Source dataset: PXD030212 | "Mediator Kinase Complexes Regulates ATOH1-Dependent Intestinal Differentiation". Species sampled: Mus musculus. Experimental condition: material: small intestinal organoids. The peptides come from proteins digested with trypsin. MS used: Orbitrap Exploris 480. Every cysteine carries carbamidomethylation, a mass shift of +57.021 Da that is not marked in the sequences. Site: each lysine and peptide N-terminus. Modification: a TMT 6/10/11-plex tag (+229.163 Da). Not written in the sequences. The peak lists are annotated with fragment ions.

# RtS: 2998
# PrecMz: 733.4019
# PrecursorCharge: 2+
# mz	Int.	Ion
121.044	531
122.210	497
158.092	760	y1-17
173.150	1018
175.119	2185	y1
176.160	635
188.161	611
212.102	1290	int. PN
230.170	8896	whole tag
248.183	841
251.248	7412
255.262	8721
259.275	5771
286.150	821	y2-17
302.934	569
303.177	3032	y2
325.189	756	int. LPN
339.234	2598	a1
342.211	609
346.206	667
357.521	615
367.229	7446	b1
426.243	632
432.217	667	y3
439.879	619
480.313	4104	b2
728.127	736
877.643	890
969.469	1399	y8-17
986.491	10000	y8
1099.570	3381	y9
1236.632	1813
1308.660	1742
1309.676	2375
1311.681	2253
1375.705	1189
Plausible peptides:
- HLPNLTEEQR (firm, 99%)
Modifications: only the fixed ones
Molecular formula: C60[13C]4H105N18[15N]O20
Mass error: +0.3 ppm
Explained intensity: 54%
Backbone bonds with an ion: 5 of 9
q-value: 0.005
Protein's organism: Staphylococcus aureus
Residues the ladder does not order: P3-E7